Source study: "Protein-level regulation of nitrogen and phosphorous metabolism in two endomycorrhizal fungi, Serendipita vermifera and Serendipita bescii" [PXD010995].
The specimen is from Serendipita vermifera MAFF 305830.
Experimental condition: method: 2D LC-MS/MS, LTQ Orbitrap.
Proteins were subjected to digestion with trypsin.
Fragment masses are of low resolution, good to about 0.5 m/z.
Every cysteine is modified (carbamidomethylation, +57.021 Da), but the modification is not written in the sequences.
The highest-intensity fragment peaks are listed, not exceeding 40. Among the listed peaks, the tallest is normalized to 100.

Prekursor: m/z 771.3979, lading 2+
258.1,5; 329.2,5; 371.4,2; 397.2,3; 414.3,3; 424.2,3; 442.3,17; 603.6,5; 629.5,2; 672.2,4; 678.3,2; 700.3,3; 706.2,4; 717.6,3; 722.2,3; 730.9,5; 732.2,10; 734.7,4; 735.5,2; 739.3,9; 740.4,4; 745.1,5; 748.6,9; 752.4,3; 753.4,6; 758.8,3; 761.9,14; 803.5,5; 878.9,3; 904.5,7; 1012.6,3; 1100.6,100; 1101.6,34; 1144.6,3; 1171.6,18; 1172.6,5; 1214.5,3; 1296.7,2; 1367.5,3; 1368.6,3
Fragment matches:
y6: 732.2
y7 +A: 803.5
y8 +T: 904.5
y10 +PV: 1100.6
y11 +A: 1171.6
y13++ +DI: 700.3
b3 +AAD: 258.1
b4 +I: 371.4
b5 +A: 442.3
b8 +PVT: 739.3
b13: 1296.7
b14 +A: 1367.5
b5-H2O: 424.2
a5: 414.3
precursor-H2O++: 761.9
b8 M+1: 740.4
y10 M+1: 1101.6
y11 M+1: 1172.6
b14 M+1: 1368.6
Sequences that fit:
  AADIAPVTAEDEIAR (confident)
Molecular formula: C65H108N18O25
Error: +5.2 ppm
Bond coverage: 9 of 14
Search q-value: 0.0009
Protein match: SAP domain-containing protein (M408DRAFT_328236, A0A0C3AEF5)
Position in protein: 131-145
Taxon: Serendipita vermifera
Observed mass: 1540.781 Da